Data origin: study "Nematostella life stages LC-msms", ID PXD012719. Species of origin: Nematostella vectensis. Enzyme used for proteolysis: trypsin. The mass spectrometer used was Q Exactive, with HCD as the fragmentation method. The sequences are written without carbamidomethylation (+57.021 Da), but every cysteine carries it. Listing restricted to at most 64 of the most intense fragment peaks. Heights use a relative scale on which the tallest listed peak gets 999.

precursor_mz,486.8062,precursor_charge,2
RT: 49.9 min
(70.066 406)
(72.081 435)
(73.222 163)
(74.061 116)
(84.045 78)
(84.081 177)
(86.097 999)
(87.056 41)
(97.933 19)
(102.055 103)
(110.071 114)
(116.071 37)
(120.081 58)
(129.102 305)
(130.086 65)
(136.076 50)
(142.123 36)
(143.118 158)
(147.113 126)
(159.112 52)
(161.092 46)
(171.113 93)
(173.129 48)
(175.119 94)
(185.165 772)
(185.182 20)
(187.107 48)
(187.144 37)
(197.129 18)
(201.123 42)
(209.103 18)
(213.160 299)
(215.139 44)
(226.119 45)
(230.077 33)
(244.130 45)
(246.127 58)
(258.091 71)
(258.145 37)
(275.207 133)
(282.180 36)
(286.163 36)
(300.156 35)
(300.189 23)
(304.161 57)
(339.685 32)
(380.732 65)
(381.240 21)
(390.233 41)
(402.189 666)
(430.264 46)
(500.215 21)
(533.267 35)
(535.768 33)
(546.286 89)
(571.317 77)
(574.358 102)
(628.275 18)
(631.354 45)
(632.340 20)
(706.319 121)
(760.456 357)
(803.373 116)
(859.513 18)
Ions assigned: 72.081: Imm-V; 84.081: Imm-K-NH3; 86.097: Imm-L/I; 129.102: y1-H2O; 130.086: y1-NH3; 143.118: internal-VA-CO; 147.113: y1; 159.112: internal-VS-CO; 171.113: internal-VA; 185.165: a2; 187.107: internal-VS; 213.160: b2; 244.130: internal-DK; 258.145: internal-SVA; 275.207: y2; 282.180: b3-H2O; 300.156: internal-ALD; 300.189: b3; 380.732: y7++; 390.233: y3; 430.264: y8++; 574.358: y5; 760.456: y7; 859.513: y8
Best match: LVSVALDKK
Match confidence: 99%
PTMs: none | Elemental formula: C44H81N11O13 | Monoisotopic mass: 971.6015 Da | Mass error: -3.8 ppm | Share of listed intensity explained: 58% | Source protein: WD40 repeat-like protein (NEMVEDRAFT_v1g94209, A7RUR9) | Organism: Nematostella vectensis | Residues the ladder does not order: A5-L6